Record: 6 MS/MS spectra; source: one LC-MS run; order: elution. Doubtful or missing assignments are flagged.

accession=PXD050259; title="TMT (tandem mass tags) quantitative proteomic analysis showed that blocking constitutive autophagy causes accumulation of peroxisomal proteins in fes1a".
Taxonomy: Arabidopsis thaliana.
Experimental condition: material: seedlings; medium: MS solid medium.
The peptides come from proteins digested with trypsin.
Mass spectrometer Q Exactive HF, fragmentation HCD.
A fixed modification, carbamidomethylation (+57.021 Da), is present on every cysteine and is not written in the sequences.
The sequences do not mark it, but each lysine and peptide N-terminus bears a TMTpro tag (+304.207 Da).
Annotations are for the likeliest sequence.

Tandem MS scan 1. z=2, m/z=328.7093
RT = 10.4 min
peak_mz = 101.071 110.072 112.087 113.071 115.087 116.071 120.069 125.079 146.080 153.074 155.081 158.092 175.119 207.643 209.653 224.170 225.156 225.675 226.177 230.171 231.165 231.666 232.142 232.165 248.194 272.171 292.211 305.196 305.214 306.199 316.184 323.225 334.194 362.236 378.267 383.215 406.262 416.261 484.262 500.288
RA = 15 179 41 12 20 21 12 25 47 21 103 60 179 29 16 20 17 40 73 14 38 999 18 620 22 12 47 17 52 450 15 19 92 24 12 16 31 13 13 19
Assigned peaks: no assignments
Shortlist: none found

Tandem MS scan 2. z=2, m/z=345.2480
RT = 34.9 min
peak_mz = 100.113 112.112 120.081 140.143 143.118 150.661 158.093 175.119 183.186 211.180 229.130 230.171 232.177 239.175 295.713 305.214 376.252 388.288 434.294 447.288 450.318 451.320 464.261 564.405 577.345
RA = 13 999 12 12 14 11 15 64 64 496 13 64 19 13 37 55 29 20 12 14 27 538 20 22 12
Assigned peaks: no assignments
Shortlist: unidentified

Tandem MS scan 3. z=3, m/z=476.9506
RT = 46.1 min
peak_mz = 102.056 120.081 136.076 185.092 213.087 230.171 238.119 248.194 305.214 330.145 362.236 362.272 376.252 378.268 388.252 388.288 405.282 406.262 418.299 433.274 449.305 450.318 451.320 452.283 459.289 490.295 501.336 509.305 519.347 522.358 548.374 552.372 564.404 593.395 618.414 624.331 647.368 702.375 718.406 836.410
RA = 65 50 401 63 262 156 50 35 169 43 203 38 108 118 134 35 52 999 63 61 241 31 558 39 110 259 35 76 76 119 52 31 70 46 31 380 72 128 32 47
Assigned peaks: y_1 at 451.320 | y_2 at 564.404 | b_1 at 376.252 | b_2 at 490.295 | b_4 at 702.375 | Y immonium at 136.076 | whole tag at 305.214
Shortlist:
#1 ANPDYLK, 0.85
Formula: C53[13C]14H107N11[15N]4O18; Precursor error: +2.1 ppm; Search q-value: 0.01

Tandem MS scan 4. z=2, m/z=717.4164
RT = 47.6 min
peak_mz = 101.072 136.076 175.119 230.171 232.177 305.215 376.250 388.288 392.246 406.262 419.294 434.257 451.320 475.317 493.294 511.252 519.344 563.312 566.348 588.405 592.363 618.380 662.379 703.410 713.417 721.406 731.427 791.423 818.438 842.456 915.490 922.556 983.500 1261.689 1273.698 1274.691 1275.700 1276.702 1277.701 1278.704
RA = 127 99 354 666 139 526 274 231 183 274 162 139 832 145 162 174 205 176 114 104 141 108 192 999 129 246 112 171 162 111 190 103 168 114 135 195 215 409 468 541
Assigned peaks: y_1 at 451.320 | y_2 at 566.348 | y_3 at 713.417 | y_4 at 842.456 | b_1 at 392.246 | b_2 at 493.294 | b_3 at 592.363 | b_4 at 721.406 | b_6 at 983.500 | whole tag at 305.215
Shortlist:
#1 STVEFDK, 0.90
Formula: C52[13C]14H106N10[15N]4O20; Precursor error: +8.6 ppm; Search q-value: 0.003

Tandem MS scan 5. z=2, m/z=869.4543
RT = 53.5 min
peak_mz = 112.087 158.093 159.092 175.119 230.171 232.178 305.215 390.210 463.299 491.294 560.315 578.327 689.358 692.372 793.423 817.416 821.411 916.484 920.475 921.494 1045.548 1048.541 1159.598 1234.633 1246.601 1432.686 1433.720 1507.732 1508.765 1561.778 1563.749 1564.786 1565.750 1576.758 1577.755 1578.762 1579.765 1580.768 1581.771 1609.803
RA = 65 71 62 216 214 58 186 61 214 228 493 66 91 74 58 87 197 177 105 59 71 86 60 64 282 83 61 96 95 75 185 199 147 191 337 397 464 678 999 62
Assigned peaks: no assignments
Shortlist: no peptide assigned

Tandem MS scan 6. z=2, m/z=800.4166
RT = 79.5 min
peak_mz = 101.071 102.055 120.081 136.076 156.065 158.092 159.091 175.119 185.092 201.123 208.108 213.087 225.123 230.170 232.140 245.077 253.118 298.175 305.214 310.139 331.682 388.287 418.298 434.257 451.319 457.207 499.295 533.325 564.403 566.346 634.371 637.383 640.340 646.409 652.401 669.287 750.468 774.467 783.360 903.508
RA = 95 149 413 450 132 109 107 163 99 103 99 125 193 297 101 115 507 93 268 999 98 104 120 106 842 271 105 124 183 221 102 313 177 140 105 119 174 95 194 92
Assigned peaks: no assignments
Shortlist: unknown